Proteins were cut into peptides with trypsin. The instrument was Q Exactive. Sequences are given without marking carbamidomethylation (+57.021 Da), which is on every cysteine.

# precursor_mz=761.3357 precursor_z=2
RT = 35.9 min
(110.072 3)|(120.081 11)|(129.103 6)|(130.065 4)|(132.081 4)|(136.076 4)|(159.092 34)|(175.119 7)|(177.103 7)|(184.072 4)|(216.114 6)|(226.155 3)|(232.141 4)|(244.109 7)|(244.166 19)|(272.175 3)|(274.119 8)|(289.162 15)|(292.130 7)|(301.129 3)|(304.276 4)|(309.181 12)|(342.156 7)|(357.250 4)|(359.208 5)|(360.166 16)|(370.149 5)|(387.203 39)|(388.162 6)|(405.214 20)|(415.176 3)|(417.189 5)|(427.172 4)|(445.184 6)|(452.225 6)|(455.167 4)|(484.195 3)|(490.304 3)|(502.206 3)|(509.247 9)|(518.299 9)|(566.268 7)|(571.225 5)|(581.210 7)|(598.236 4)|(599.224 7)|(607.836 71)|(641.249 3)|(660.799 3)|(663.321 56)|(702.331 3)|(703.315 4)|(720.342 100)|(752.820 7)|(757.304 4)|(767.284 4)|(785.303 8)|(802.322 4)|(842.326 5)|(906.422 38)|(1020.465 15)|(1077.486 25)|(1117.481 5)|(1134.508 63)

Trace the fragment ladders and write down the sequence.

The neutral mass of the precursor (m/z 761.3357, 2+) is 1520.657 Da.

Series: y; read from: C-terminus; start: water plus a proton (19.018):
y1 175.119: +156.101 = R
y2 232.141: +57.022 = G
y3 289.162: +57.021 = G
y4 452.225: +163.063 = Y
y5 509.247: +57.022 = G
y6 566.268: +57.021 = G
y7 663.321: +97.053 = P
y8 720.342: +57.021 = G
y9 906.422: +186.080 = W
y10 1020.465: +114.043 = N
y11 1077.486: +57.021 = G
y12 1134.508: +57.022 = G
Delta (MH+ - last y): 387.16 = a gap, left open

In the b series, reading runs from the N-terminus and begins at a proton (1.007):
b 388.162: +387.155 = a gap, left open
b 445.184: +57.022 = G
b 502.206: +57.022 = G
b 802.322: +300.116 = a gap consistent with H + Y, or N + W

From these steps alone: <387.155>GGNWGPGGYGGR.

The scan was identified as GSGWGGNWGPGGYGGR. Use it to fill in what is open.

GSGW weighs 387.154, for the gap of 387.155.
Its calculated mass is 1520.655 Da, and the precursor gives 1520.657.

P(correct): 0.99
Identified fragments:
y8: 720.34
y12: 1134.51
y7: 663.32
y9: 906.42
imm(W): 159.09
y11: 1077.49
a4: 360.17
y10: 1020.47
y3: 289.16
y5: 509.25
b8-NH3: 785.30
y1: 175.12
b7-NH3: 599.22
int. GW: 244.11
y6: 566.27
parent-NH3²⁺: 752.82
y4: 452.23
int. GW-CO: 216.11
b5: 445.18
b4: 388.16
y12-NH3: 1117.48
b4-H2O: 370.15
a5: 417.19
b9-NH3: 842.33
b5-H2O: 427.17
y8-NH3: 703.32
b7-H2O: 598.24
y2: 232.14
b3-H2O: 184.07
imm(Y): 136.08
b8: 802.32
int. NW: 301.13
b6: 502.21
b6-H2O: 484.20
int. WGGN: 415.18
y13²⁺: 660.80